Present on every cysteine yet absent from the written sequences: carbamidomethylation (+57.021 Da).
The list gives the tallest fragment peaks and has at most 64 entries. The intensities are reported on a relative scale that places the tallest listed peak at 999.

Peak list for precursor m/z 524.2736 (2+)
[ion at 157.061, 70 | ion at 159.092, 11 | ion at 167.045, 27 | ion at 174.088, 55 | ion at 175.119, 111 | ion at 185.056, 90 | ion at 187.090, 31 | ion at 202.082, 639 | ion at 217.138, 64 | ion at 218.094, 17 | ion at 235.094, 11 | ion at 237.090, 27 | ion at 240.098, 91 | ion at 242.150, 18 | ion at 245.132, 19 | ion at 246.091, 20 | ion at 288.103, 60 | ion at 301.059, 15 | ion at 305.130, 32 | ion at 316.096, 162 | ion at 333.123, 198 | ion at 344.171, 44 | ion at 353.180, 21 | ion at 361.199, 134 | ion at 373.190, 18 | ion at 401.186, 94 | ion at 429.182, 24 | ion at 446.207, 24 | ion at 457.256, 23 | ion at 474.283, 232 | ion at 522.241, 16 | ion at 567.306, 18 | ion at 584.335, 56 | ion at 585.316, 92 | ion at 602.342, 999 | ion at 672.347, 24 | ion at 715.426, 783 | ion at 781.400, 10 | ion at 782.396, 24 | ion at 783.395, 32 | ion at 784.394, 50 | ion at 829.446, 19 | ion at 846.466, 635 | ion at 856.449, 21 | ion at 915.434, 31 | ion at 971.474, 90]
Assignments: 175.12: y1 +R, 361.20: y2 +W, 474.28: y3 +L, 602.34: y4 +Q, 715.43: y5 +I, 846.47: y6 +M, 202.08: b2 +SN, 333.12: b3 +M, 446.21: b4 +I, 344.17: y2-NH3, 457.26: y3-NH3, 584.34: y4-H2O, 585.32: y4-NH3, 829.45: y6-NH3, 185.06: b2-NH3, 316.10: b3-NH3, 429.18: b4-NH3, 174.09: a2, 305.13: a3, 217.14: internal MI-CO, 218.09: internal NM-CO, 242.15: internal IQ, 245.13: internal MI, 246.09: internal NM, 373.19: internal MIQ, 159.09: immonium W
Top hit: SNMIQLWR
Certainty: almost certain
Precursor mass error: -0.5 ppm
Explained intensity: 86%
Cleavages seen: 6 of 7
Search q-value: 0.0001
Measured neutral mass: 1046.533 Da

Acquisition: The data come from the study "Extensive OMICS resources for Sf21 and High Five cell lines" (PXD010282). The study covers Spodoptera frugiperda and Trichoplusia ni. Conditions of this sample: strain: High Five; material: cells; extract: tryptic peptides, high pH reversed-phase prefractionated; method: MaxQuant Andromeda peak list, HCD FTMS. Digestion of the proteins employed trypsin. The software merged each recognised isotope cluster into one peak at charge 1.